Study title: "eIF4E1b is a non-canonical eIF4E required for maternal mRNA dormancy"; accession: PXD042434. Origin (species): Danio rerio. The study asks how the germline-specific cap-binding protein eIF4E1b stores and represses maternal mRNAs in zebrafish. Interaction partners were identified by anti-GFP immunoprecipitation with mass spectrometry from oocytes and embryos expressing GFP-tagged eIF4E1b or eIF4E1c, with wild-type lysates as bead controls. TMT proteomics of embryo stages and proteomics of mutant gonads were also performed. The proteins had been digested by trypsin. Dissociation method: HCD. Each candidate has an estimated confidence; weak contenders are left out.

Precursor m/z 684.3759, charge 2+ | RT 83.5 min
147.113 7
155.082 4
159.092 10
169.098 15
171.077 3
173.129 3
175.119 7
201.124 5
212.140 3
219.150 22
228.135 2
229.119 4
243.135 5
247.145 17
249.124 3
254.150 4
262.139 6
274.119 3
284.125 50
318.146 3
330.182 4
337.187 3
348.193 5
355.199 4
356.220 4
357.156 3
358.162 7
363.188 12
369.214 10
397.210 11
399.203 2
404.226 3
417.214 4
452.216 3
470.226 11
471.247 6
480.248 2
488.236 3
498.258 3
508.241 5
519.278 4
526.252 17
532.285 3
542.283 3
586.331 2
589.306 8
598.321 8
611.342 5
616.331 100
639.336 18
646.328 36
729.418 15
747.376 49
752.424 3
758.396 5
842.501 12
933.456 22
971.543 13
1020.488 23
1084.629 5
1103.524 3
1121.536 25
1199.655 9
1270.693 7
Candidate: PADLELIPGVTDK
Match confidence: firm, 99%
Molecular formula: C61H102N14O21; Intensity explained: 58%; Protein match: Protein angel homolog 1 (angel1, A0A8M9Q6S3); Precursor neutral mass: 1366.737 Da
Annotated peaks:
616.331 y6
284.125 b3
639.336 b6
526.252 b5
729.418 y7
169.098 b2
971.543 y9
363.188 y3
842.501 y8
470.226 PGVTD internal
397.210 b4
369.214 a4
1199.655 y11
598.321 y6-H2O
358.162 DLE internal
147.113 y1
1270.693 y12
471.247 DLEL internal
262.139 y2
243.135 LE internal
611.342 a6
201.124 VT internal
1084.629 y10
508.241 b5-H2O
229.119 DL internal
254.150 PGV internal
519.278 y5
356.220 LEL internal
355.199 PGVT internal
155.082 PG internal
752.424 b7
498.258 a5
173.129 VT-CO internal